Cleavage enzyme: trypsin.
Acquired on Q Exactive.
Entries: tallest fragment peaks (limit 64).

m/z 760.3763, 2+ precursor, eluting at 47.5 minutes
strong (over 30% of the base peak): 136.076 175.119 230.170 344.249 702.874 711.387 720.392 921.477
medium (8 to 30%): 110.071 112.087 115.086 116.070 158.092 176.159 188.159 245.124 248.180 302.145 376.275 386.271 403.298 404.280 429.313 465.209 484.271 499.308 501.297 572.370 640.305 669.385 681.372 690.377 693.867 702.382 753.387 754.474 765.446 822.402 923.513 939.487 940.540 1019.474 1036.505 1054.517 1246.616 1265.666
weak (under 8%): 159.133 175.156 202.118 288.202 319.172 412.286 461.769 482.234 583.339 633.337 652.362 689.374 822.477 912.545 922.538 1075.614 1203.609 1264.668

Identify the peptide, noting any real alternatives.
(+229.16)-RDVS(+79.97)LGTYGSR - 99%

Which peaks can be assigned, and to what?
ion	m/z
R-NH3 immonium	112.087
Y immonium	136.076
y1-NH3	158.092
y1	175.119
whole tag	230.170
y2-NH3	245.124
y3-NH3	302.145
y3	319.172
b1	386.271
y4-NH3	465.209
y4	482.234
b2-NH3	484.271
b2	501.297
a3	572.370
b3-NH3	583.339
y6	640.305
b4-H3PO4	669.385
precursor-H3PO4(2+)	711.387
y7	753.387
y8-H3PO4	822.402
y9-H3PO4	921.477
b7-H3PO4	940.540
y10-H3PO4	1036.505